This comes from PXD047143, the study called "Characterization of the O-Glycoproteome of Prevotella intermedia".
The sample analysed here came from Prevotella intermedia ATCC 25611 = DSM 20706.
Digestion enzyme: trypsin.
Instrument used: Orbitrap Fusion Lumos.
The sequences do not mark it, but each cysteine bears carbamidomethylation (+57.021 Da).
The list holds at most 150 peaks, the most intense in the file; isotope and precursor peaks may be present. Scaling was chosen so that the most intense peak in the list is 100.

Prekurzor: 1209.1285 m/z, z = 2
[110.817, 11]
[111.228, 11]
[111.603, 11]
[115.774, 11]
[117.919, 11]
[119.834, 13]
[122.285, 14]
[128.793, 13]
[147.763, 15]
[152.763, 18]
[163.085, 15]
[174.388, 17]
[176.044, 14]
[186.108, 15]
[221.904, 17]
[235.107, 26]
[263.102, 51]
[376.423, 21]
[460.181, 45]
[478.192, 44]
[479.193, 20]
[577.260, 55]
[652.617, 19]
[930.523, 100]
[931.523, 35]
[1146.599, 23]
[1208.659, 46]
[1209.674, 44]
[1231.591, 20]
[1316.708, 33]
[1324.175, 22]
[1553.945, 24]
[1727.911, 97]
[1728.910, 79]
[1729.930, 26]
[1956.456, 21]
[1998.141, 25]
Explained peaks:
- 930.523: y9
- 1146.599: y11
- 1316.708: y13
- 1727.911: y17
- 263.102: b2
- 478.192: b4
- 577.260: b5
- 460.181: b4-H2O
- 235.107: a2
- 479.193: b4 isotope
- 931.523: y9 isotope
- 1728.910: y17 isotope
Likeliest peptide: DFSQVIPSNIGLTDPTTSGLINK [very likely]
Molecular formula: C106H173N27O37
Calculated monoisotopic mass: 2416.2486 Da
Precursor mass error: -2.5 ppm
Explained intensity: 56%
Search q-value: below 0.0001